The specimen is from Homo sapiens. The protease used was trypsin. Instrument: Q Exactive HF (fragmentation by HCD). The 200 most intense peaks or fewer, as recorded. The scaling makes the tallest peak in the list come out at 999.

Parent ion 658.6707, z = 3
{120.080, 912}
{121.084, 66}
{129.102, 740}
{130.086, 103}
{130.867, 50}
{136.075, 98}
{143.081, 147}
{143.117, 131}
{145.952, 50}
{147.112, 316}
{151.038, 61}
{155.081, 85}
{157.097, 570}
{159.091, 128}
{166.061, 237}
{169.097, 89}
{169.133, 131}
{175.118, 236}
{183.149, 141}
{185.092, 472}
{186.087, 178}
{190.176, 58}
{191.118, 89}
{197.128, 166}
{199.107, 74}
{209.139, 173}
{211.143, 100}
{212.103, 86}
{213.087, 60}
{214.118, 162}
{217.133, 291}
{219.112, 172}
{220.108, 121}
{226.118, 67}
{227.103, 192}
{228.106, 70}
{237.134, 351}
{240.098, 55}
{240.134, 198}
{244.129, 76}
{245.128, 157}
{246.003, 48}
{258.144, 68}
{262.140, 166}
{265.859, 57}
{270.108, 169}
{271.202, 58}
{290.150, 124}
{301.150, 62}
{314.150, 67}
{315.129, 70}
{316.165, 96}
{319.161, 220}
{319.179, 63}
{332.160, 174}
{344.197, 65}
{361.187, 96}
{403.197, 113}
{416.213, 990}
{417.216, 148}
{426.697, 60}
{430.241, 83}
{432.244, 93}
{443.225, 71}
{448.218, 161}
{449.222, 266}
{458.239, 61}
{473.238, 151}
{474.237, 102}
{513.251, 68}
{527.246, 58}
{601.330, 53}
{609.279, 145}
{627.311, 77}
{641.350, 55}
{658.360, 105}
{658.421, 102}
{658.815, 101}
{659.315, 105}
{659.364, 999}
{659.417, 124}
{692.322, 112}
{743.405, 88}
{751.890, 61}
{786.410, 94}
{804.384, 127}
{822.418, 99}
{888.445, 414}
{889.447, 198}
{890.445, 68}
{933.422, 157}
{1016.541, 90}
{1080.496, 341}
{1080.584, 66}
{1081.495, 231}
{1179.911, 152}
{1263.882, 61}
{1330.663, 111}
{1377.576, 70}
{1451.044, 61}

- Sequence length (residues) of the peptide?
  The peptide is 19 residues long.

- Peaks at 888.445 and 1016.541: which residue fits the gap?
  The distance between the peaks is 128.096, which fits the residue mass of lysine (K), 128.095.

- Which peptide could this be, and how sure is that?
  1. SPFAAAVGQEKPVFEPGDK - near certain, 99%

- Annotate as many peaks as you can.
  y4 416.213
imm. F 120.080
y1-H2O 129.102
a2 157.097
b2 185.092
y8 888.445
y1 147.112
y3 319.161
y8 iso1 889.447
b3 332.160
int. PGD 270.108
y2 262.140
int. AAA 214.118
int. PVFE 473.238
y4 iso1 417.216
int. FAA 290.150
b4 403.197
y6 692.322
y12 1330.663
y1-NH3 130.086
int. PFA 316.165
int. FAAA 361.187
y15++ 786.410
y9 1016.541
int. PVFEPG 627.311
y2-H2O 244.129
int. GQEK 443.225
int. GQE 315.129
y8 iso2 890.445
b3-H2O 314.150
imm. F iso1 121.084
int. PVF 344.197
y3-H2O 301.150
int. PFAAA 458.239
y5-H2O 527.246

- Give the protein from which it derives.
  Protein KRI1 homolog (KRI1, Q8N9T8), residues 480 to 498.